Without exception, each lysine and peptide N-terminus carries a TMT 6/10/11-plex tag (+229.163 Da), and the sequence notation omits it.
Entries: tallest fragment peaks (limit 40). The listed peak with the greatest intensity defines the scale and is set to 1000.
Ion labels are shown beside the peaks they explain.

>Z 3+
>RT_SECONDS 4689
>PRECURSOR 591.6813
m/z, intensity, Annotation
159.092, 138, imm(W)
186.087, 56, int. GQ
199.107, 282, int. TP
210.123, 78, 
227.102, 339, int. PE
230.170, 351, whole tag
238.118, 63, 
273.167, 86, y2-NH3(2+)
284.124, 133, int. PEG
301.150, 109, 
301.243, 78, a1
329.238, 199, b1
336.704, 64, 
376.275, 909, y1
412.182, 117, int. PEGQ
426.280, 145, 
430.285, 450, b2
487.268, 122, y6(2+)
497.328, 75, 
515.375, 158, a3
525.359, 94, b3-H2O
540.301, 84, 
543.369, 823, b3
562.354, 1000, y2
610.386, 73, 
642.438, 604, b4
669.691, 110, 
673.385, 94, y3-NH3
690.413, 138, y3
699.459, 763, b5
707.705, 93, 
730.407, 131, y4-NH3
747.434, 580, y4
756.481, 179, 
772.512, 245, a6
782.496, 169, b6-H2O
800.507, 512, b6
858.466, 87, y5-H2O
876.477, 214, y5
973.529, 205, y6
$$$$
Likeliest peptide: VTIVGTPEGQWK [0.99]
PTMs: only the fixed ones; Chemical formula: C76[13C]8H135N17[15N]2O22; Calculated mass: 1772.0238 Da; Mass error: -1.0 ppm; Intensity explained: 89%; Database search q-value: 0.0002; Protein: IGF-II mRNA-binding protein, isoform L (Imp, M9NF14); Residues: 420-431; Organism: Drosophila melanogaster; Order taken from the database: none

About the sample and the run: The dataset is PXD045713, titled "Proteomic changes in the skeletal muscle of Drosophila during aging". The sample analysed here came from Drosophila melanogaster. Conditions of this sample: run type: fraction series; strain: w1118; material: thorax (skeletal muscle), male; mixed conditions: age 1 week and 8 weeks; fraction: 1. Proteins were digested with trypsin. Acquisition details: instrument Orbitrap Fusion, fragmentation HCD.